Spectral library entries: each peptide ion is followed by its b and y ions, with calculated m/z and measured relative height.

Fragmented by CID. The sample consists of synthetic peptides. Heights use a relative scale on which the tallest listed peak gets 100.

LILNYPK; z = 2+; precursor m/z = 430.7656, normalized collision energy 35
747.440;5 = y6
634.356;100 = y5
617.366;5 = b5
521.272;7 = y4
407.229;4 = y3
374.224;4 = y6^2
340.259;3 = b3
317.682;2 = y5^2
261.140;3 = y4^2
244.166;2 = y2
227.175;28 = b2
147.113;1 = y1

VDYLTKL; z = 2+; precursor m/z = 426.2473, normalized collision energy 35
752.419;17 = y6
720.393;31 = b6
637.392;100 = y5
592.298;13 = b5
491.250;11 = b4
474.329;27 = y4
378.166;17 = b3
361.245;51 = y3
319.200;9 = y5^2
260.197;7 = y2
215.103;43 = b2
132.102;11 = y1

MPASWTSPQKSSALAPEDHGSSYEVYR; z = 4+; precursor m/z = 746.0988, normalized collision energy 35
1438.623;2 = y12
1205.069;1 = y22^2
1154.546;1 = y21^2
1114.535;2 = b10
1111.030;2 = y20^2
1097.501;3 = y9
998.474;5 = y18^2
986.440;6 = b9
960.442;11 = y8
950.782;100 = y26^3
942.943;2 = b18^2
936.425;1 = b26^3
934.427;32 = y17^2
918.432;70 = y25^3
903.421;4 = y7
894.753;46 = y24^3
890.910;20 = y16^2
885.430;3 = b17^2
865.742;31 = y23^3
847.394;22 = y15^2
816.389;3 = y6
811.876;27 = y14^2
806.034;2 = b23^3
803.715;20 = y22^3
772.382;3 = b15^2
770.033;14 = y21^3
761.329;3 = b7
755.334;16 = y13^2
736.864;22 = b14^2
729.357;7 = y5
722.669;4 = b21^3
719.815;59 = y12^2
693.658;3 = b20^3
680.322;3 = b13^2
674.297;7 = b6
671.289;6 = y11^2
665.985;4 = y18^3
644.803;3 = b12^2
623.287;2 = y17^3
606.768;12 = y10^2
601.287;4 = b11^2
594.276;1 = y16^3
573.249;3 = b5
566.293;2 = y4
549.254;11 = y9^2
480.725;2 = y8^2
437.251;2 = y3
387.170;2 = b4
338.182;2 = y2
300.138;5 = b3

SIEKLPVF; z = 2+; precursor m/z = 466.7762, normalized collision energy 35
767.466;84 = b7
732.429;100 = y6
668.398;2 = b6
603.386;10 = y5
571.345;16 = b5
475.292;5 = y4
458.261;54 = b4
423.260;9 = y7^2
384.237;37 = b7^2
366.718;3 = y6^2
362.207;20 = y3
334.703;6 = b6^2
330.166;7 = b3
302.197;41 = y5^2
265.155;2 = y2
201.123;35 = b2
166.086;54 = y1

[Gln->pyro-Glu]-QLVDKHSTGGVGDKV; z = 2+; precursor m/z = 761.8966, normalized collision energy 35
1277.612;35 = b13
1199.601;3 = y12
1162.585;6 = b12
1105.564;29 = b11
1084.575;4 = y11
1006.495;6 = b10
956.480;83 = y10
949.474;7 = b9
892.452;10 = b8
819.421;55 = y9
791.405;12 = b7
732.389;22 = y8
706.381;2 = y14^2
704.373;22 = b6
703.357;100 = b14^2
649.839;6 = y13^2
639.310;59 = b13^2
631.341;21 = y7
600.304;9 = y12^2
574.320;8 = y6
567.314;2 = b5
553.285;3 = b11^2
542.791;39 = y11^2
517.298;4 = y5
478.743;17 = y10^2
475.241;2 = b9^2
439.219;3 = b4
418.230;14 = y4
361.208;3 = y3
324.192;2 = b3
246.181;11 = y2

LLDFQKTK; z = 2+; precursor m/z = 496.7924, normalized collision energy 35
879.493;5 = y7
846.472;7 = b7
766.409;100 = y6
745.424;4 = b6
651.382;22 = y5
617.329;4 = b5
504.314;5 = y4
440.250;23 = y7^2
383.708;17 = y6^2
376.255;5 = y3
342.202;13 = b3
326.195;3 = y5^2
248.160;5 = y2
227.175;15 = b2
147.113;2 = y1

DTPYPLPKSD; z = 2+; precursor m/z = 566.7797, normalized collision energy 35
916.477;10 = y8
912.483;2 = b8
819.425;2 = y7
687.335;10 = b6
656.361;46 = y6
509.266;2 = y9^2
500.261;2 = b9^2
477.198;12 = b4
458.742;100 = y8^2
446.225;17 = y4
349.172;1 = y3
217.082;2 = b2

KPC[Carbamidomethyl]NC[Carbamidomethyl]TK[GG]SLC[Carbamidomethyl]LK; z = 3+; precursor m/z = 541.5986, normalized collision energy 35
1003.445;1 = b7
963.529;2 = y7
862.482;18 = y6
761.307;21 = b6
747.847;58 = y11^2
738.841;25 = b11^2
699.320;10 = y10^2
682.299;43 = b10^2
660.259;11 = b5
620.344;100 = y5
619.305;13 = y9^2
602.284;13 = b9^2
562.284;6 = y8^2
533.312;44 = y4
502.226;45 = b7^2
500.229;19 = b4
482.268;21 = y7^2
431.744;19 = y6^2
420.228;20 = y3
386.186;6 = b3
381.157;2 = b6^2
330.633;3 = b5^2
310.675;2 = y5^2
260.197;7 = y2
226.155;8 = b2